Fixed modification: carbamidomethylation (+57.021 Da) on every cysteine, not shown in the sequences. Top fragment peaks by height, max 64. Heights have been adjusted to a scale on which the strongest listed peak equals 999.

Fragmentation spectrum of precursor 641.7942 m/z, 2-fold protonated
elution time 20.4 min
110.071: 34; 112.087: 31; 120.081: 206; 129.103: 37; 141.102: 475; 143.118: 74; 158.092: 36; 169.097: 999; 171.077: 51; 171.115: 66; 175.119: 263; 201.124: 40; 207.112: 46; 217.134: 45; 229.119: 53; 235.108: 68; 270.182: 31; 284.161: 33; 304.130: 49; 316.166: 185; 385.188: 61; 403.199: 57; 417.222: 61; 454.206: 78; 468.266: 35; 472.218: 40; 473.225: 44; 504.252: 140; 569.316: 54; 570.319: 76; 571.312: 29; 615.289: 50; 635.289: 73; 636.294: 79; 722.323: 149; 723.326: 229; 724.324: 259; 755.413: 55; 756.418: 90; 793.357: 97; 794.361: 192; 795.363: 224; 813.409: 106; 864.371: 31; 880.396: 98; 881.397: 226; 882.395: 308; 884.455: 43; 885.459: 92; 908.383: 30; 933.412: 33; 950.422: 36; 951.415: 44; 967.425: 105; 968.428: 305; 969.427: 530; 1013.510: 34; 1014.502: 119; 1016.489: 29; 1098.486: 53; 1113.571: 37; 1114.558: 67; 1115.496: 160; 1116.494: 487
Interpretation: (+26)-AAFSSASMSGGAGR
Match probability: 85%
Other candidates: none
Theoretical neutral mass: 1281.5772 Da
Precursor error: -2.6 ppm
Share of listed intensity explained: 39%
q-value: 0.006
Source protein: KRT4 protein (KRT4, A4IFP2)
Position in protein: 28-41
Neutral mass: 1281.574 Da
Residues the ladder does not order: A1-A2, G10-G13
What each peak is: 112.087 (Imm-R-NH3), 120.081 (Imm-F), 141.102 (a(2)), 158.092 (y(1)-NH3), 169.097 (b(2)), 175.119 (y(1)), 316.166 (b(3)), 385.188 (b(4)-H2O), 403.199 (b(4)), 417.222 (y(5)), 472.218 (b(5)-H2O), 504.252 (y(6)), 635.289 (y(7)), 722.323 (y(8)), 793.357 (y(9)), 880.396 (y(10)), 967.425 (y(11))

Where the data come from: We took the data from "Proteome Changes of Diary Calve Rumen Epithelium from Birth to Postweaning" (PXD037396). The sample comes from Bos taurus. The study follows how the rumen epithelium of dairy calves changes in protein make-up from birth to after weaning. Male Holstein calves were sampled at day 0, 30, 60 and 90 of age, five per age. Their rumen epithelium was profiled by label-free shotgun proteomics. Recorded for this sample: strain: Holstein; material: rumen epithelium. Proteolysis was carried out with trypsin. Recorded with HCD fragmentation (instrument: Q Exactive HF).